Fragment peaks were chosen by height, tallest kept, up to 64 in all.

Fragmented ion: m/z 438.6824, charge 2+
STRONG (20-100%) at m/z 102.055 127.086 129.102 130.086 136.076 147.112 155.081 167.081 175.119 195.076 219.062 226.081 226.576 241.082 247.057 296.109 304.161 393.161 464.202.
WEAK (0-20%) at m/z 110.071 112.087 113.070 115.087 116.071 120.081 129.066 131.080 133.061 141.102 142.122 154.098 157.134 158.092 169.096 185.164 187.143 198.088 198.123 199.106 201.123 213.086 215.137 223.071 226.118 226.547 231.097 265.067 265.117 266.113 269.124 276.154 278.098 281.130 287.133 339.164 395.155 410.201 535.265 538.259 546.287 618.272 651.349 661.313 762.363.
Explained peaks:
| m/z | ion |
|---|---|
| 147.112 | y1 +K |
| 296.109 | y2 +C(mmts) |
| 393.161 | y3 +P |
| 464.202 | y4 +A |
| 281.130 | y5 2+ +P |
| 618.272 | y6 +G |
| 129.102 | y1-H2O |
| 130.086 | y1-NH3 |
| 278.098 | y2-H2O |
| 241.082 | b2-H2O |
| 395.155 | b4-H2O |
| 102.055 | a1 |
| 231.097 | a2 |
| 226.118 | int. GPA |
First choice: EEGPAPC(mmts)K
ID confidence: 99%
PTMs: methylthio (MMTS) blocking on C7
Molecular formula: C35H57N9O13S2
Calculated monoisotopic mass: 875.3517 Da
Mass error: -1.7 ppm
Bonds covered: 6 of 7
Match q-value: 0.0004
Observed mass: 875.350 Da

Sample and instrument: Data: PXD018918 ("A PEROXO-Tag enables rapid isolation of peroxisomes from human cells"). The biological material was derived from Homo sapiens. Digested with trypsin. Instrument | Q Exactive HF-X.